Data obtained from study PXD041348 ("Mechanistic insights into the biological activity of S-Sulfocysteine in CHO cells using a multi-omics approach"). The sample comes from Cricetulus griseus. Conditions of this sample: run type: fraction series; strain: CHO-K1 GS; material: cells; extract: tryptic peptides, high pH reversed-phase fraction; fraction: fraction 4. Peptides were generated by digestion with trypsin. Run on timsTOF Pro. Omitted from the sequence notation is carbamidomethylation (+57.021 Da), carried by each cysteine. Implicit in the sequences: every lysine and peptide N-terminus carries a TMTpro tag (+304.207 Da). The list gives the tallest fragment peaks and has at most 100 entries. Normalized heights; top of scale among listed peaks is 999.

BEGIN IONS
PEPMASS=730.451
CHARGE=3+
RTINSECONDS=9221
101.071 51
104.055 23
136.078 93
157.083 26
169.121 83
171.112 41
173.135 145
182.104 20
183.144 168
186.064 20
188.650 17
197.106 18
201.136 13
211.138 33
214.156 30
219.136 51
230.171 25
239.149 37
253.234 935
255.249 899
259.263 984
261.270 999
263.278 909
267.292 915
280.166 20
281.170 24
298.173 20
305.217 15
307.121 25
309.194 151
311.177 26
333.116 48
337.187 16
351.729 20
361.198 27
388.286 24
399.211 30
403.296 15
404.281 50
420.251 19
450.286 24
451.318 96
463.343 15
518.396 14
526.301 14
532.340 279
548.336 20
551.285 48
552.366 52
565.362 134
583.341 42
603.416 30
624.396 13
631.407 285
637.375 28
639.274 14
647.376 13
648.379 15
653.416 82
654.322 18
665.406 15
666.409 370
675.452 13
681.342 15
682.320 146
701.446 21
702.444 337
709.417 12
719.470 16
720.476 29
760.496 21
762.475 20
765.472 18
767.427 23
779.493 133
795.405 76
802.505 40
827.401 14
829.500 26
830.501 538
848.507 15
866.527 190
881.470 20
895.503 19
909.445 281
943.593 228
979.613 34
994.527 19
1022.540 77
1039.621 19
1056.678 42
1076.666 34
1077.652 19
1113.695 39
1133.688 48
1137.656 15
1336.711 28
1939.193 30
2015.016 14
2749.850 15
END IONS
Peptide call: VQVAQILGPLSITNK (confidence 0.99)
PTMs: only the fixed ones
Elemental formula: C87[13C]14H175N21[15N]4O27
Share of listed intensity explained: 27%
Cleavages seen: 14 of 14
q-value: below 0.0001
Species: Cricetulus griseus
Observed mass: 2188.331 Da
Ions assigned: 451.318 y1 | 565.362 y2 | 666.409 y3 | 779.493 y4 | 866.527 y5 | 979.613 y6 | 1076.666 y7 | 1133.688 y8 | 829.500 y13^2 | 404.281 b1 | 532.340 b2 | 631.407 b3 | 702.444 b4 | 830.501 b5 | 943.593 b6 | 1056.678 b7 | 1113.695 b8 | 548.336 y2-NH3 | 762.475 y4-NH3 | 848.507 y5-H2O | 603.416 a3 | 802.505 a5 | 280.166 PLS-H2O internal | 298.173 PLS internal | 101.071 immonium Q
Looks chimeric with: DMMLNIINSSITTK/3 at m/z 730.41, with 551.285 b2 | 552.366 y2 | 653.416 y3 | 682.320 b3 | 795.405 b4 | 909.445 b5